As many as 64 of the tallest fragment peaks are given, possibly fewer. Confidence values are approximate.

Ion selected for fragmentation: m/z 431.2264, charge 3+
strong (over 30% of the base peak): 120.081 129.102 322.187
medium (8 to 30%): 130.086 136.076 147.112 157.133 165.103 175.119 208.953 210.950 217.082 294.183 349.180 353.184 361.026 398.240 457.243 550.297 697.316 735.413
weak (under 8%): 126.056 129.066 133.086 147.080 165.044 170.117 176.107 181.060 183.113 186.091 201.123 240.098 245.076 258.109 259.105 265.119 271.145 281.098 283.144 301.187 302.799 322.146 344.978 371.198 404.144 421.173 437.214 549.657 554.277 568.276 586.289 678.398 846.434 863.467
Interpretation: ALDEQGKLDFR (99%)
Elemental formula: C56H90N16O19 | Calculated mass: 1290.6568 Da | Matched intensity: 44% | Bonds covered: 8 of 10 | Order not shown by the fragments: A1-L2, D3-E4
Interpreted peaks:
175.119  y1 +R
322.187  y2 +F
437.214  y3 +D
550.297  y4 +L
678.398  y5 +K
735.413  y6 +G
863.467  y7 +Q
554.277  y9++ +DE
157.133  a2
217.082  DE-CO internal
240.098  EQ-H2O internal
245.076  DE internal
258.109  EQ internal
120.081  immonium F

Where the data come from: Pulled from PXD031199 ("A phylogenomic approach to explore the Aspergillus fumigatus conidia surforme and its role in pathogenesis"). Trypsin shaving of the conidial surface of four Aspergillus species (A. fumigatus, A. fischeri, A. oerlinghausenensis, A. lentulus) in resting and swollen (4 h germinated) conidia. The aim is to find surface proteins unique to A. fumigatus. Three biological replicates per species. The sample: material: conidial surface peptides (trypsin shaving); medium: potato dextrose agar. The peptides come from proteins digested with trypsin. Instrument used: Q Exactive HF.